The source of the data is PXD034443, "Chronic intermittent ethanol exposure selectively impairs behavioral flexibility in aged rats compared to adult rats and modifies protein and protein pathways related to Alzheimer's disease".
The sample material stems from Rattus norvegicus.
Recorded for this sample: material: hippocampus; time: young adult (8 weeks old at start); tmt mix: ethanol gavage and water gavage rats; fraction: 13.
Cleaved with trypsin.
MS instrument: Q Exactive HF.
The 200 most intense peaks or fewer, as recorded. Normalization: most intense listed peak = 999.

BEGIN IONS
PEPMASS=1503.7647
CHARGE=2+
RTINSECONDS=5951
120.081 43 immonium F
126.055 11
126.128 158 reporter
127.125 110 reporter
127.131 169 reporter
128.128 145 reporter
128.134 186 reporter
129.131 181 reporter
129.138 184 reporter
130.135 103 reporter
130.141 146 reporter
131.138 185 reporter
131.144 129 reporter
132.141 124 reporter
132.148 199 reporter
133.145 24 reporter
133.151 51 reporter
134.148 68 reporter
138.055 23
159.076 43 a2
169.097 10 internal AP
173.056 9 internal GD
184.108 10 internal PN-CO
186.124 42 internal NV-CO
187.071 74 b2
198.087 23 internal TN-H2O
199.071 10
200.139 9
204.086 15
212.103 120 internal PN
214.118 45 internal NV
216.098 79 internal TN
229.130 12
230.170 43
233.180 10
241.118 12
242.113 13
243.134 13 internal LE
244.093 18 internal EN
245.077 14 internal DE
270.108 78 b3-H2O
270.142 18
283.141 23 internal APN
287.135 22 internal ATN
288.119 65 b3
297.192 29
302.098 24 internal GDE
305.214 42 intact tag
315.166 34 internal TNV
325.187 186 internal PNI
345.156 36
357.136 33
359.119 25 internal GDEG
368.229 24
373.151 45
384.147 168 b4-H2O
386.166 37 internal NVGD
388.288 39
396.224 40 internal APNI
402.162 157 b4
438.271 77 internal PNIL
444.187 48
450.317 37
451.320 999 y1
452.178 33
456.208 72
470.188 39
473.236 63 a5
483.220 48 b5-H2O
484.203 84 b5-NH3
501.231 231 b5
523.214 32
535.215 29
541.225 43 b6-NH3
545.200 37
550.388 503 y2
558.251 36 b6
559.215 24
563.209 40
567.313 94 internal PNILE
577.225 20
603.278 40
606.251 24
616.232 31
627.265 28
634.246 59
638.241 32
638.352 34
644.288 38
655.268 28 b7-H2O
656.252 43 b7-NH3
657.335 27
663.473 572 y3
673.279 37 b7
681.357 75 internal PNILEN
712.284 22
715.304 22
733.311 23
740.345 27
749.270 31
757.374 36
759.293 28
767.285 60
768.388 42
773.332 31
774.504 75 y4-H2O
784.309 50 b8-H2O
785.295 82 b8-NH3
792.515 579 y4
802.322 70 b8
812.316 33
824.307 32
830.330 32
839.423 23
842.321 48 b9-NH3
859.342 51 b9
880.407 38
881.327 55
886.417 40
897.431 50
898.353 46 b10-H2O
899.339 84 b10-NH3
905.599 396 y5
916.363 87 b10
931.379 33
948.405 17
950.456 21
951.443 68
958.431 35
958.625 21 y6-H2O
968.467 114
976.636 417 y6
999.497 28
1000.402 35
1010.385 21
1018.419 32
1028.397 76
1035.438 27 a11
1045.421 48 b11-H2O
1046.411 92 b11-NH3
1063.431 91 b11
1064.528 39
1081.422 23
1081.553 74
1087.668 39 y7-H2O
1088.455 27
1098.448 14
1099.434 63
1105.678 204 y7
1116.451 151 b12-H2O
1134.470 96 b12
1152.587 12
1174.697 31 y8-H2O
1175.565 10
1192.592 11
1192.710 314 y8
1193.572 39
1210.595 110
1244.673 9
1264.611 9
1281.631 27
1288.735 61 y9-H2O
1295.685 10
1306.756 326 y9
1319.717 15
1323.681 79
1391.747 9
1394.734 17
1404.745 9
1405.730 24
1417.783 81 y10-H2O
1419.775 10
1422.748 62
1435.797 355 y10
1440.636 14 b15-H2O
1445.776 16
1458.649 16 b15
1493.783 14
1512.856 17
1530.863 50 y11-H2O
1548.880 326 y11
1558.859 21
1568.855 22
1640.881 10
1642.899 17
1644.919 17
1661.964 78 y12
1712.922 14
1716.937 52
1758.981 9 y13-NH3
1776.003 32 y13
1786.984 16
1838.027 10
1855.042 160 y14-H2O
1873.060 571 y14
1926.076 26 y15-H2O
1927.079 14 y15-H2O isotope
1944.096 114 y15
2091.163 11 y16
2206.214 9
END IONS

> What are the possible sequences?
DATNVGDEGGFAPNILENSEALELVK[TMTpro] (near certain, 99%)

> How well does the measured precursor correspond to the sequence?
From the calculated m/z, 1503.7650, an error of -0.2 ppm follows.

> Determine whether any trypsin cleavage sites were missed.
There are none.